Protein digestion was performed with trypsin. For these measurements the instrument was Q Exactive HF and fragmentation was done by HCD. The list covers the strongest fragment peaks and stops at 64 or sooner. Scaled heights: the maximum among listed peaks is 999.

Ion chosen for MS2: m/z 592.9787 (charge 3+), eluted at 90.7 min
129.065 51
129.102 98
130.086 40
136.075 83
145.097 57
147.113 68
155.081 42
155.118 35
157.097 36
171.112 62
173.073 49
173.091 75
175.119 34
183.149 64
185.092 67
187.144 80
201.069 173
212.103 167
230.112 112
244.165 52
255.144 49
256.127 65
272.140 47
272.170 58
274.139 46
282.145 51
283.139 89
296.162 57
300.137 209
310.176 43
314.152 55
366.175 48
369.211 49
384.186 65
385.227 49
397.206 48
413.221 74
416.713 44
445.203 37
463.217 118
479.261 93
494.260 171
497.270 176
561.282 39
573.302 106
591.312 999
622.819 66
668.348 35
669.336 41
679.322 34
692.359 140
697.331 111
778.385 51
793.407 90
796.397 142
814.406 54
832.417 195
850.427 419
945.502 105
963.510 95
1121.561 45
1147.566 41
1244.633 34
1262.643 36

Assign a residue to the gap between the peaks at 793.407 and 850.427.
Gap 57.020: glycine (G), residue mass 57.021.

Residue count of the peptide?
18 residues.

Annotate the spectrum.
m/z 129.065: b2
m/z 129.102: y1-H2O
m/z 130.086: y1-NH3
m/z 136.075: immonium Y
m/z 145.097: int(AT-CO)
m/z 147.113: y1
m/z 155.081: int(AT-H2O)
m/z 157.097: int(PS-CO)
m/z 171.112: int(LG)
m/z 173.073: int(PC-CO)
m/z 173.091: int(AT)
m/z 185.092: int(PS)
m/z 201.069: int(PC)
m/z 212.103: b3-H2O
m/z 230.112: b3
m/z 256.127: int(TAT-H2O)
m/z 274.139: int(TAT)
m/z 282.145: int(PPS)
m/z 283.139: b4-H2O
m/z 296.162: y5++
m/z 300.137: int(PCV)
m/z 310.176: y2
m/z 314.152: int(LPC)
m/z 384.186: b5-H2O
m/z 397.206: y3
m/z 413.221: int(LPCV)
m/z 416.713: y8-H2O++
m/z 494.260: y4
m/z 497.270: b6-H2O
m/z 573.302: y5-H2O
m/z 591.312: y5
m/z 622.819: y12-H2O++
m/z 692.359: y6
m/z 697.331: b8-H2O
m/z 793.407: y7
m/z 796.397: b9-H2O
m/z 814.406: b9
m/z 832.417: y8-H2O
m/z 850.427: y8
m/z 945.502: y9-H2O
m/z 963.510: y9
m/z 1244.633: y12-H2O
m/z 1262.643: y12

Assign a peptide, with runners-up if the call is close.
GATATLPCVLGTTPPSYK (prob. 0.99)

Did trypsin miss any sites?
Count: 0.

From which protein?
Hyaluronan and proteoglycan link protein 2 (HAPLN2, Q9GZV7), residues 50 to 67.

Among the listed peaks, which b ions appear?
b2, b3 and b9.